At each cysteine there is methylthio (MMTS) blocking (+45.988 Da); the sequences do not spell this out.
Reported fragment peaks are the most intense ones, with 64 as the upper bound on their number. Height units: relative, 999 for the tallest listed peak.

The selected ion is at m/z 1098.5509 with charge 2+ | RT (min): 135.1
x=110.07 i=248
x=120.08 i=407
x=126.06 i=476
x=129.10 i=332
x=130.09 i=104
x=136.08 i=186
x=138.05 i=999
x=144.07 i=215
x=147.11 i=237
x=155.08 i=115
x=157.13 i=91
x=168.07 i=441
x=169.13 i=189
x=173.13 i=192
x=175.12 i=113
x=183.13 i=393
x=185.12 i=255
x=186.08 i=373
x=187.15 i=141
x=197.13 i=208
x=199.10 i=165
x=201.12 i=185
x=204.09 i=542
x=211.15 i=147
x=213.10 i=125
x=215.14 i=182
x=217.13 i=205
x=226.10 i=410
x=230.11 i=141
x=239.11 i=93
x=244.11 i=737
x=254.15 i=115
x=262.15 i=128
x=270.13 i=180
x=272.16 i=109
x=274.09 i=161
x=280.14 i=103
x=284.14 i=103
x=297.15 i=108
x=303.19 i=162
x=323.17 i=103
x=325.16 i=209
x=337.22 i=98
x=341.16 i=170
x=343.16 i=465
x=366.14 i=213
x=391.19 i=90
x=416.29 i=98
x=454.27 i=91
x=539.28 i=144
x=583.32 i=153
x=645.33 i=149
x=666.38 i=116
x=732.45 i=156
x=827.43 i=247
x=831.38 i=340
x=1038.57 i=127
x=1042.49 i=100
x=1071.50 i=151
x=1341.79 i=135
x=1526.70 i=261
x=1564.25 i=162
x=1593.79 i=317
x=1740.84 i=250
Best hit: ENVITLDDEEATSLSYLGVK
Match confidence: fairly confident, 90%
Mods: none | Calculated mass: 2195.0845 Da | Mass error: +1.2 ppm | Bond coverage: 6 of 19
Peak identities:
416.29	y(4)
666.38	y(6)
1038.57	y(10)
1526.70	y(14)
1740.84	y(16)
343.16	b(3)
539.28	b(5)-H2O
136.08	immonium Y

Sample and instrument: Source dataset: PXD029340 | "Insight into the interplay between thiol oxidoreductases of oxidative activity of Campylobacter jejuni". Sample origin: Campylobacter jejuni subsp. jejuni 81116. Conditions of this sample: strain: 81116; genome: CP000814; material: cells; extract: periplasmic proteins (osmotic shock, TCA precipitation); medium: BHI with 5% fetal bovine serum; time: 16-18 h; setting: microaerobic, 37 °C. Protein cleavage by trypsin. Acquisition was done on Q Exactive.